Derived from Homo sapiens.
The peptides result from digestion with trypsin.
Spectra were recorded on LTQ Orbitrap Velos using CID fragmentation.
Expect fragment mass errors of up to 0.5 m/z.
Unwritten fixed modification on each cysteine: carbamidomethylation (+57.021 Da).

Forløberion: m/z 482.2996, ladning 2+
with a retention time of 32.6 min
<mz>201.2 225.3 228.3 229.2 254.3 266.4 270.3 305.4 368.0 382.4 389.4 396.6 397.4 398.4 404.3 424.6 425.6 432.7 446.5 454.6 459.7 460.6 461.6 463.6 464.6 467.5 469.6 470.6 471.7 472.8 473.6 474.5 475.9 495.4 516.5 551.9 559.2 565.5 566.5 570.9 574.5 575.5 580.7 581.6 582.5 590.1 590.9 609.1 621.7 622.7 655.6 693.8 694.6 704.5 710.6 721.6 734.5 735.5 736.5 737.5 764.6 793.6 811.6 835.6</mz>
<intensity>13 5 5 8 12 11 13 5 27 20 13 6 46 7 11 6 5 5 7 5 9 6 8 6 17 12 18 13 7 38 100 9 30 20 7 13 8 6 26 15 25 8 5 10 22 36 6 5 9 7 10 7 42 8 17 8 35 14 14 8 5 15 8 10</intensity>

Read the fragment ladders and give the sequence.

The precursor sits at m/z 482.2996 with charge 2+, so the neutral mass is 962.585 Da.

Series: y; read from: C-terminus; start: water plus a proton (19.018):
y 254.3: +235.3 = a gap, not read here
y 382.4: +128.1 = K/Q
y 495.4: +113.0 = L/I
y 566.5: +71.1 = A
y 694.6: +128.1 = K/Q
y 793.6: +99.0 = V
Last y -> MH+ (whole peptide): 170.0 = a gap that may be A + V, or G + L/I (this step gives no order)

b ions in order from the N-terminus, measured from a proton (1.007):
b 270.3: +269.3 = a gap that may be L/I + R (this step gives no order)
b 582.5: +312.2 = a gap consistent with R + R
b 710.6: +128.1 = K/Q
b 811.6: +101.0 = T
Remainder from the last b ion to MH+ minus water: 134.0 = a gap, not read here

These steps get as far as {170.0}V(K/Q)AL(K/Q)T{134.0}, leaving the gaps open. Read L as L or I.

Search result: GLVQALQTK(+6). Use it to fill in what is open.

The gap of 170.0 is GL, calculated 170.106.
The gap of 134.0 is K(+6), calculated 134.115.
Its calculated mass is 962.586 Da, and the precursor gives 962.585.

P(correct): 0.99
Interpreted peaks:
y2 254.3
y3 382.4
y4 495.4
y5 566.5
y6 694.6
y7 793.6
y7^2 397.4
b3 270.3
b6 582.5
b7 710.6
b8 811.6
b6-NH3 565.5
precursor-H2O^2 473.6